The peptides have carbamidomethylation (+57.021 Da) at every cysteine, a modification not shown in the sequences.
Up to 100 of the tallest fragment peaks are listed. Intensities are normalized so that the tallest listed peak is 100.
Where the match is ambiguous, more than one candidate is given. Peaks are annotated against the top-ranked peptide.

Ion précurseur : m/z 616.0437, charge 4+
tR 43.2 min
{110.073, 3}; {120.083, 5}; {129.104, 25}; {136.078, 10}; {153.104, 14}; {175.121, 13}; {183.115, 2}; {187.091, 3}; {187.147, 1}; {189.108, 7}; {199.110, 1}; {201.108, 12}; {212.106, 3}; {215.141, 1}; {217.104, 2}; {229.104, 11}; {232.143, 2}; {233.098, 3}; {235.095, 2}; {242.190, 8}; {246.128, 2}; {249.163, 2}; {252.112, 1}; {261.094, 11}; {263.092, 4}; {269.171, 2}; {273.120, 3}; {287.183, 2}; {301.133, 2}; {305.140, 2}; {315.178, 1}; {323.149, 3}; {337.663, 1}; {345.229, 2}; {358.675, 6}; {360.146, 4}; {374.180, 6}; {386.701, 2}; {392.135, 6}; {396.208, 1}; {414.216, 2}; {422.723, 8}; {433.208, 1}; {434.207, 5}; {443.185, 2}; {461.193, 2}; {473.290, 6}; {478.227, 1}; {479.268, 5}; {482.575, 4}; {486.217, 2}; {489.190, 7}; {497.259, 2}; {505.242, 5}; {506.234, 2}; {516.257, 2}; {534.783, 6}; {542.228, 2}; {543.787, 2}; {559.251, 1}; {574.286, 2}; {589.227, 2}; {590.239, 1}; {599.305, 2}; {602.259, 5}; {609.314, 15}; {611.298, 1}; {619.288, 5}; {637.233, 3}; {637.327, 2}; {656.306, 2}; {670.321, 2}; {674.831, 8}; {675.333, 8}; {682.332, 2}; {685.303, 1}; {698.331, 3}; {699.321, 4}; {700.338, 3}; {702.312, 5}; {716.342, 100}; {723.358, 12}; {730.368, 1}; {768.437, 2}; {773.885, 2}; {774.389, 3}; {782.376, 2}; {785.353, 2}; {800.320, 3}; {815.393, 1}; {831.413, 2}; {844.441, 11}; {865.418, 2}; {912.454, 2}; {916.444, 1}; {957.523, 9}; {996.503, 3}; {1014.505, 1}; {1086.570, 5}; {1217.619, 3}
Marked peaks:
* 175.121 = y1
* 434.207 = y4
* 505.242 = y5
* 619.288 = y6
* 716.342 = y7
* 358.675 = y7++
* 844.441 = y8
* 422.723 = y8++
* 957.523 = y9
* 479.268 = y9++
* 1086.570 = y10
* 543.787 = y10++
* 1217.619 = y11
* 609.314 = y11++
* 674.831 = y12++
* 723.358 = y13++
* 482.575 = y13+++
* 773.885 = y14++
* 516.257 = y14+++
* 273.120 = y2-NH3
* 602.259 = y6-NH3
* 698.331 = y7-H2O
* 699.321 = y7-NH3
* 534.783 = y10-H2O++
* 129.104 = a1
* 187.147 = int. IT-CO
* 199.110 = int. TP
* 201.108 = int. PM-CO
* 212.106 = int. PN
* 215.141 = int. IT
* 229.104 = int. PM
* 233.098 = int. ME-CO
* 235.095 = int. MM-CO
* 242.190 = int. LK
* 252.112 = int. NH
* 261.094 = int. ME
* 263.092 = int. MM
* 301.133 = int. HY
* 323.149 = int. ANH
* 360.146 = int. PMM
* 374.180 = int. MEL
* 392.135 = int. MME
* 414.216 = int. HYI
* 461.193 = int. TPMM
* 486.217 = int. ANHY
* 489.190 = int. PMME
* 542.228 = int. PNAGSD
* 730.368 = int. PMMELK
* 110.073 = imm(H)
* 136.078 = imm(Y)
* 675.333 = y12++ iso1
* 774.389 = y14++ iso1
Suggested sequence: [+43.0058]-ICANHYITPMMELKPNAGSDR (confidence 99%)
PTMs: carbamylation on the N-terminus
Molecular formula: C103H165N31O33S3
Matched intensity: 77%
Protein match: Ran-specific GTPase-activating protein (RANBP1, P43487)
Neutral mass: 2460.146 Da

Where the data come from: The specimen is from Homo sapiens. For digestion, trypsin was used. Fragmentation was done with HCD.